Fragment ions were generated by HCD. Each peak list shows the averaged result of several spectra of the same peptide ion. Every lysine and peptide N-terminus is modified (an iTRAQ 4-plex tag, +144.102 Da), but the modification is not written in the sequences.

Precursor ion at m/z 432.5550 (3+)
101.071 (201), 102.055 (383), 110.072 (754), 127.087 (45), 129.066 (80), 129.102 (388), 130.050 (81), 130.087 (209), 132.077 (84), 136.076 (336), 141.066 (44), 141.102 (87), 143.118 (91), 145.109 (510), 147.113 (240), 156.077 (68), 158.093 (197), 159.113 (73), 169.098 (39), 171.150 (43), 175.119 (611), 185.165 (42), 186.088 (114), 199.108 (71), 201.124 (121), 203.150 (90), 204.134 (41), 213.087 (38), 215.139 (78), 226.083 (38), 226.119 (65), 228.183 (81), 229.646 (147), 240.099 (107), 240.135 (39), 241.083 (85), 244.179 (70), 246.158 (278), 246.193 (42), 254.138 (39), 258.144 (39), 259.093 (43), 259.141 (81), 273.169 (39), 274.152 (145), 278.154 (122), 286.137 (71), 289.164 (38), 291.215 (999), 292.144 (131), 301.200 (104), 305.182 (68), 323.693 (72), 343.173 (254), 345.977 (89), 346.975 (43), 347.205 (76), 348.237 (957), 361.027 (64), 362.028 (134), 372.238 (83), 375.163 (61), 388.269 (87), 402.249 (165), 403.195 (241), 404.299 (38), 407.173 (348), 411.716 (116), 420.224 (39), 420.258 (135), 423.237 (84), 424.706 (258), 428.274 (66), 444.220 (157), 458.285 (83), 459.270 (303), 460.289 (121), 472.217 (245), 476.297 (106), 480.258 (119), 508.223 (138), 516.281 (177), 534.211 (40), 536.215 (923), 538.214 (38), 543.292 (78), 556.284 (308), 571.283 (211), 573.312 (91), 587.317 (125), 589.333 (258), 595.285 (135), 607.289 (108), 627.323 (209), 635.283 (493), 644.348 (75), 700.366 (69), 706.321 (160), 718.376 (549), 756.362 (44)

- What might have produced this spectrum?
  M(+15.99)DEVANQGK
Posterior probability: 99%

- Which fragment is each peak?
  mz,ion
101.07,imm. Q
102.06,imm. E
145.11,intact tag
291.22,y(1)
292.14,b(1)
343.17,b(2)-CH4SO
348.24,y(2)
407.17,b(2)
458.29,y(3)-H2O
459.27,y(3)-NH3
472.22,b(3)-CH4SO
476.30,y(3)
508.22,a(3)
536.22,b(3)
571.28,b(4)-CH4SO
573.31,y(4)-NH3
607.29,a(4)
635.28,b(4)
644.35,y(5)-NH3
706.32,b(5)
756.36,b(6)-CH4SO

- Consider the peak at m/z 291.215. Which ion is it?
  m/z 291.215 is labelled y(1), which refers to the last residue (K), charge 1+.

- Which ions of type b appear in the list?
  b1, b2, b3, b4 and b5.

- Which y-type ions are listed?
  y1, y2 and y3.